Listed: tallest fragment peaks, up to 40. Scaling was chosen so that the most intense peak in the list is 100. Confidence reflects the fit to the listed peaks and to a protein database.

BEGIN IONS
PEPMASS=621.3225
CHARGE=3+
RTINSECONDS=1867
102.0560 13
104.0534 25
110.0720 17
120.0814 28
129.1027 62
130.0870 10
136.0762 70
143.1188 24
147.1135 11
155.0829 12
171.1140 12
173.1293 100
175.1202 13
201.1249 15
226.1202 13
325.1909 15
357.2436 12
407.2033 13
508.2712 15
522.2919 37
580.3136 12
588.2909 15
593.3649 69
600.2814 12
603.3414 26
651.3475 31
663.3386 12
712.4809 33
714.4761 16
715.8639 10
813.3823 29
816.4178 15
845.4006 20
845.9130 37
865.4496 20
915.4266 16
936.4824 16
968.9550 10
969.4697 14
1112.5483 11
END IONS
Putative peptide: QRGEEVNLADVAASFQK
Confidence: 0.99
Close rivals: none
Modified residues: none | Formula: C79H128N24O28 | Mass error: +6.8 ppm | Bond coverage: 8 of 16 | Protein: tRNA N6-adenosine threonylcarbamoyltransferase (tsaD, A0A1M6KR61) | Residues: 227-243 | Measured neutral mass: 1860.946 Da | Stretches of unproven order: Q1-E5, V6-N7, A13-Q16
Fragment ions:
102.06  imm(E)
120.08  imm(F)
129.10  y1-H2O
130.09  y1-NH3
147.11  y1
407.20  b7++
580.31  y5
600.28  b5
651.35  y6
813.38  b7
865.45  y8
936.48  y9
1112.55  b10

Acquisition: The origin of the sample is Desulfofundulus sp. TPOSR. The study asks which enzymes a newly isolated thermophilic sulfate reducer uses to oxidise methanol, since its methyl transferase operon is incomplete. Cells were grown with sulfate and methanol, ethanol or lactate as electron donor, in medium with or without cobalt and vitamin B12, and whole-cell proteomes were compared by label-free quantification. Sample details: strain: TPOSR (DSM 110707); genome: GCF_011393055.1; material: cells; treatment: lactate (20 mM) as electron donor; time: mid-exponential phase. Protein cleavage by trypsin. Fragmentation by HCD; spectra measured on Orbitrap Exploris 480.